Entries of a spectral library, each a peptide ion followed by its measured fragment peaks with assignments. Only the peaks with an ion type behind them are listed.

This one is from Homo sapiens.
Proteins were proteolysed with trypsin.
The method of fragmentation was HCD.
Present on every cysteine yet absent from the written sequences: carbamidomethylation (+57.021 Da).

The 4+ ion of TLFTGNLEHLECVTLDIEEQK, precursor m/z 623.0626
101.072[9] Q immonium / 110.072[3] H immonium / 120.081[31] F immonium / 129.103[9] y1-H2O /
130.087[3] y1-NH3 / 133.044[11] C(cam) immonium / 147.113[5] y1 / 187.145[100] a2 /
201.124[13] internal-VT / 215.140[42] b2 / 221.129[10] internal-FT-CO / 229.119[7] internal-LD /
243.135[3] internal-LE / 249.124[6] internal-FT / 257.162[5] y2-H2O / 258.146[9] y2-NH3 /
275.172[9] y2 / 330.167[5] internal-TLD / 358.161[3] internal-DIE / 362.208[6] b3 /
386.205[8] y3-H2O / 404.215[7] y3 / 515.247[7] y4-H2O / 533.258[23] y4 /
646.343[17] y5 / 699.329[3] b12-H2O^2+ / 708.338[3] b12^2+ / 761.370[46] y6 /
874.454[25] y7 / 975.502[14] y8 / 1013.997[4] y17^2+ / 1255.634[5] b11
Confidence in the match: firm